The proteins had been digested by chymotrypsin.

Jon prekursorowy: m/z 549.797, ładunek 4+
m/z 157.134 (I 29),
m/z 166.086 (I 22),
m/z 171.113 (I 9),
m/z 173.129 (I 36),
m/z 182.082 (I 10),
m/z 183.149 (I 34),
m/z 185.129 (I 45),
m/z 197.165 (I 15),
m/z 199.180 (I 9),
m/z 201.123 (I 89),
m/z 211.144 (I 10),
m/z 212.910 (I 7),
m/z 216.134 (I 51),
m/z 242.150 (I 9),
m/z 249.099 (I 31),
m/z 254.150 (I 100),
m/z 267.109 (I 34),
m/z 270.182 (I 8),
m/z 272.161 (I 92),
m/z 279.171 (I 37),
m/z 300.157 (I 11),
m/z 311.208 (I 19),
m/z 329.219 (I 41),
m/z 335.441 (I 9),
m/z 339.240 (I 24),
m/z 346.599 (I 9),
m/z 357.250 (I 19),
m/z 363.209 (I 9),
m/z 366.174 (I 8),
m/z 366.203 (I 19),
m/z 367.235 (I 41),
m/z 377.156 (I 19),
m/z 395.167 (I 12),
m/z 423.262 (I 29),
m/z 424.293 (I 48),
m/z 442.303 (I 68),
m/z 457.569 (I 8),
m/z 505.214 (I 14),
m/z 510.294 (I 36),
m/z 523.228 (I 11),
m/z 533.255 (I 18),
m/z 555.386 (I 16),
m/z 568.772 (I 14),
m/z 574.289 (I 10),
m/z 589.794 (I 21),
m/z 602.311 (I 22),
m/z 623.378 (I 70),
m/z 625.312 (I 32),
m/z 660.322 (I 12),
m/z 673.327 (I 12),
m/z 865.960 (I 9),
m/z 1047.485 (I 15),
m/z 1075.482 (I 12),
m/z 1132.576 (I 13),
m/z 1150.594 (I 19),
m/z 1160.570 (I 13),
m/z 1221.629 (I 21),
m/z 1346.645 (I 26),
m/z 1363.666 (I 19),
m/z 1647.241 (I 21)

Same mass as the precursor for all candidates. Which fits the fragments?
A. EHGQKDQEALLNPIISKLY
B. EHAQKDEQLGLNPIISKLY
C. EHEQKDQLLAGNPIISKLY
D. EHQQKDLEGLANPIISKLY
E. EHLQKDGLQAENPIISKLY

D

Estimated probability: 99%
Assignments:
mz,ion
182.082,y(1)+
242.150,int(GLA)
249.099,b(2)-H2O+
267.109,b(2)+
300.157,int(LEG)
311.208,int(ISK-H2O)
329.219,int(ISK)
377.156,b(3)-H2O+
395.167,b(3)+
423.262,y(3)+
442.303,int(IISK)
505.214,b(4)-H2O+
510.294,y(4)+
523.228,b(4)+
533.255,b(9)++
589.794,b(10)++
623.378,y(5)+
625.312,b(11)++
673.327,b(12)-H2O++
1047.485,b(9)-H2O+
1160.570,b(10)-H2O+
1346.645,b(12)-NH3+
1363.666,b(12)+